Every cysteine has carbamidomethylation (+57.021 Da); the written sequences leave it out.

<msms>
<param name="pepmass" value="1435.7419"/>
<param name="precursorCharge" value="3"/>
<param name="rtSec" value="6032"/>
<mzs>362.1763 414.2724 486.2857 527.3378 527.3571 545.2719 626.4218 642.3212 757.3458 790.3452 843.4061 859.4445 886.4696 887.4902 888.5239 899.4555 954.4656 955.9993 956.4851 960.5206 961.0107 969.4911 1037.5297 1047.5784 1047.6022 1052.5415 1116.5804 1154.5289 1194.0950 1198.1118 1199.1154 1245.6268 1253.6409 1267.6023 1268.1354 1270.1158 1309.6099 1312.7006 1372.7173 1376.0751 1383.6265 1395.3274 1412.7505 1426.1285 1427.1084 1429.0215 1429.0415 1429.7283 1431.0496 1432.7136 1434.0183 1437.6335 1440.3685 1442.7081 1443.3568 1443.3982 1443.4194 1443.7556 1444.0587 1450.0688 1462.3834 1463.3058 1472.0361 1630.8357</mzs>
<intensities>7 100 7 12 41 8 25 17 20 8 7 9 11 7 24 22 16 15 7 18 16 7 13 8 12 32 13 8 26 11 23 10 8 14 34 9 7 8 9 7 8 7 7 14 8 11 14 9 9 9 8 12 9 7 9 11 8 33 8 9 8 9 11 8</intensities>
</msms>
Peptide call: AAIRDDDPVVFLENELIYGQQFAISDEALSPDFVLPIGK
Assignment confidence: 0.90
Other possibilities: none
Calculated monoisotopic mass: 4304.1893 Da; Precursor mass error: +3.4 ppm; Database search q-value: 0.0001; From protein: Pyruvate dehydrogenase E1 component subunit beta (XAT740_LOCUS6475, A0A813XVR2); Measured neutral mass: 4304.204 Da; Stretches of unproven order: A1-D6, P8-V10, F11-L12, E13-L16, G19-Q21, A23-P31, D32-F33, P36-K39
Ions assigned:
| m/z | ion |
|---|---|
| 414.2724 | y4 |
| 527.3571 | y5 |
| 626.4218 | y6 |
| 888.5239 | y8 |
| 886.4696 | y17^2 |
| 1116.5804 | y21^2 |
| 1198.1118 | y22^2 |
| 642.3212 | b6 |
| 757.3458 | b7 |
| 1052.5415 | b10 |
| 1312.7006 | b12 |
| 899.4555 | b16^2 |
| 955.9993 | b17^2 |
| 1037.5297 | b18^2 |
| 1194.0950 | b21^2 |
| 1429.7283 | precursor-H2O^3 |

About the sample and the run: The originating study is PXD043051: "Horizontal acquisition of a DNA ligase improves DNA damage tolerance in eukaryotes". organism=Adineta vaga. Sample details: material: whole animal soluble protein extract. Protease used: trypsin. Spectra were acquired on timsTOF Pro.